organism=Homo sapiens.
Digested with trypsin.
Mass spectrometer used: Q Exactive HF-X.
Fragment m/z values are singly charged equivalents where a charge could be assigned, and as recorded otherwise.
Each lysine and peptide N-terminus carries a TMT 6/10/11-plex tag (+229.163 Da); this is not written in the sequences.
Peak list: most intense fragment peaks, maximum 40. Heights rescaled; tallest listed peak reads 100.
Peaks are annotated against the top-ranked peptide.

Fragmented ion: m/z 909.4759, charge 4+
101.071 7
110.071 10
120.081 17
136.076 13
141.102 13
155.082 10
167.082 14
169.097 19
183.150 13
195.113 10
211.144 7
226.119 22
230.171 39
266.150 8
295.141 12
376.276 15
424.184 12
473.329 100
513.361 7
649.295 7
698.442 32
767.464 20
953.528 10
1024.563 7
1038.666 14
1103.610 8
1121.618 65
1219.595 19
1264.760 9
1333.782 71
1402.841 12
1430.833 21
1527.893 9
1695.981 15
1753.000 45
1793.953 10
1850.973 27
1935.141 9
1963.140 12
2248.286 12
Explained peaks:
- 376.276: y1 +K
- 473.329: y2 +P
- 698.442: y4 +PQ
- 1219.595: y9
- 513.361: b3 +GLL
- 1038.666: b8
- 1264.760: b10 +PE
- 1793.953: b15
- 1850.973: b16 +G
- 767.464: y5-H3PO4
- 953.528: y7-H3PO4
- 1024.563: y8-H3PO4
- 1121.618: y9-H3PO4
- 1333.782: b11-H3PO4
- 1430.833: b12-H3PO4
- 1527.893: b13-H3PO4
- 1695.981: b15-H3PO4
- 1753.000: b16-H3PO4
- 1963.140: b18-H3PO4
- 141.102: PA-CO internal
- 155.082: GP internal
- 169.097: PA internal
- 183.150: PL-CO internal
- 195.113: PP internal
- 211.144: PL internal
- 226.119: PQ internal
- 266.150: PPA internal
- 101.071: imm. Q
- 230.171: tag ion
ID: GLLAQGLRPES(ph)PPPAGPLLNGAPAGES(ph)PQPK
Posterior probability: 99%
Close rivals: -
Precursor mass error: +0.5 ppm | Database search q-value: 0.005 | Protein match: Protein Niban 2 (NIBAN2, Q96TA1) | Location: 655-685 | Observed mass: 3633.874 Da | Order taken from the database: G1-L3, A4-R8, P9-E10, S11-A15, P17-A22, P23-S27, P28-Q29